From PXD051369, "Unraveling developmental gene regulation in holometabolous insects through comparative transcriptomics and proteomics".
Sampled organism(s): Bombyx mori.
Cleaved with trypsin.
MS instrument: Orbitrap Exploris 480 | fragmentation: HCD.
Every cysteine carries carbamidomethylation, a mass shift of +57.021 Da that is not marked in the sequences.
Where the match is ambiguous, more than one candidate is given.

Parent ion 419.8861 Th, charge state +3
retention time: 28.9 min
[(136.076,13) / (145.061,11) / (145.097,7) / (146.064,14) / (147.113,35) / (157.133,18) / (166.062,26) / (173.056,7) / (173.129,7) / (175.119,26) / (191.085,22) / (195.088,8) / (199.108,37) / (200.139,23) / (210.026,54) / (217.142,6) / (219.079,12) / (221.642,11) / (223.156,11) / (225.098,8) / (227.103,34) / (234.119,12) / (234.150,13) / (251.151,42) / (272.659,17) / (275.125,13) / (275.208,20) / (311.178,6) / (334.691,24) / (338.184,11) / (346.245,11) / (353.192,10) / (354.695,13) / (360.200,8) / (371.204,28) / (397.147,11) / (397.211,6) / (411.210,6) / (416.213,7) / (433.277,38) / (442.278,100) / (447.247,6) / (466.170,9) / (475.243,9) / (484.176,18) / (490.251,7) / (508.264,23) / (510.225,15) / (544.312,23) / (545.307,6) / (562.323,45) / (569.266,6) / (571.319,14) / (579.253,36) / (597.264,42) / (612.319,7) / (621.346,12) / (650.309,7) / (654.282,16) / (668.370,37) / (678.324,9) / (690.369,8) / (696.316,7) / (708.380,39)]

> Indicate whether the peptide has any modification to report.
No, nothing to report.

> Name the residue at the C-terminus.
Lysine (K)

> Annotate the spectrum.
147.113 → y1 +K
275.208 → y2 +K
346.245 → y3 +A
433.277 → y4 +S
217.142 → y4++
562.323 → y5 +E
251.151 → b2 +IH
510.225 → b5 +GSD
597.264 → b6 +S
544.312 → y5-H2O
272.659 → y5-H2O++
579.253 → b6-H2O
678.324 → b7-H2O
223.156 → a2
569.266 → a6
397.147 → internal HGSD
416.213 → internal ESAK

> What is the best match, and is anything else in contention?
1. IHGSDSVESAKK [99%]

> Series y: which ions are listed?
y1, y2, y3, y4 and y5.

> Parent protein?
Nucleoside diphosphate kinase (100101186, Q1HPI5), residues 119 to 130.